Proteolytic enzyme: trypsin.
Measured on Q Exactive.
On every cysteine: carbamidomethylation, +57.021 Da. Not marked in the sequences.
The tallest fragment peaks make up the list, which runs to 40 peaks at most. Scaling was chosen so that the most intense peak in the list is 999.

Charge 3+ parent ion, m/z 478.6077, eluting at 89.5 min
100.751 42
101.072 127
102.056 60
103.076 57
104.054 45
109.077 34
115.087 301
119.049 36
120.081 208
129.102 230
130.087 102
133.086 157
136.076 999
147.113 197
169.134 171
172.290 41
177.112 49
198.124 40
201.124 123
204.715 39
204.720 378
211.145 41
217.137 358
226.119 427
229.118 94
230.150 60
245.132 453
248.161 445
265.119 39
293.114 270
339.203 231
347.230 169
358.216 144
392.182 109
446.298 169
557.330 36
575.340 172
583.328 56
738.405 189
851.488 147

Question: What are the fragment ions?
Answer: {"147.113": "y1", "248.161": "y2", "347.230": "y3", "446.298": "y4", "575.340": "y5", "738.405": "y6", "851.488": "y7", "245.132": "b2", "358.216": "b3", "583.328": "b5", "129.102": "y1-H2O", "130.087": "y1-NH3", "230.150": "y2-H2O", "557.330": "y5-H2O", "217.137": "a2", "198.124": "int. PQ-CO", "201.124": "int. VT", "211.145": "int. LP", "226.119": "int. PQ", "229.118": "int. EV", "265.119": "int. YE-CO", "293.114": "int. YE", "339.203": "int. LPQ", "392.182": "int. YEV", "101.072": "immonium Q", "102.056": "immonium E", "104.054": "immonium M", "136.076": "immonium Y"}

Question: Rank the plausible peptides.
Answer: IMLPQLYEVVTK (confident)